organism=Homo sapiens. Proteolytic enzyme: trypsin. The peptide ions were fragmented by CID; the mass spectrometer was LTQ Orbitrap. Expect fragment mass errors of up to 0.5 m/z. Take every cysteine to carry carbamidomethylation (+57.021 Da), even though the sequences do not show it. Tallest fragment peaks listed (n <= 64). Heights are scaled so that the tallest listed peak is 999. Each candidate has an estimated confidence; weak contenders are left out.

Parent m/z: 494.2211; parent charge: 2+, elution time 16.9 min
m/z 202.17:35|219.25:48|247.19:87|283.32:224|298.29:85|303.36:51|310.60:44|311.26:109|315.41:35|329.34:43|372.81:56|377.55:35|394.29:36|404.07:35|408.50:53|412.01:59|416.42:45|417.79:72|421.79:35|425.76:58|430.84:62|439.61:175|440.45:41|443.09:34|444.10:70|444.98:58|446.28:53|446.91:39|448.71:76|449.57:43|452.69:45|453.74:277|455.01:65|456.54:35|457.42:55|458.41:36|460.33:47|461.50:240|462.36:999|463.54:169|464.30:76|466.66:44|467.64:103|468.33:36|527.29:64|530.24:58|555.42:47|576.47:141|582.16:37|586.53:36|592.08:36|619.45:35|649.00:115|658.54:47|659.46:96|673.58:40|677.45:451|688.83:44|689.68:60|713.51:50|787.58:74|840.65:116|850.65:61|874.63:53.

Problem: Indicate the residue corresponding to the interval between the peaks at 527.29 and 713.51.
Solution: Gap 186.22: tryptophan (W), residue mass 186.08.

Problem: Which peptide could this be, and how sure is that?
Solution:
1) M[Oxidation]YTDWKK: confident, 99%

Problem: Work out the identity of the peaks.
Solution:
ion	m/z
a2	283.32
b2	311.26
b3-18	394.29
y3	461.50
b4	527.29
y4	576.47
y5-18	659.46
y5	677.45
b5	713.51
y6	840.65

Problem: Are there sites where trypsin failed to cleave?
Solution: The sequence shows 1: after K6.

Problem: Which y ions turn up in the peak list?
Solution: y3, y4, y5 and y6.

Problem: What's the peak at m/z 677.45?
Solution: At m/z 677.45: y5, corresponding to the last 5 residues (TDWKK), charge 1+.

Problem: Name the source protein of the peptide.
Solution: Alpha-1-acid glycoprotein 2 (ORM2, P19652), residues 174 to 180.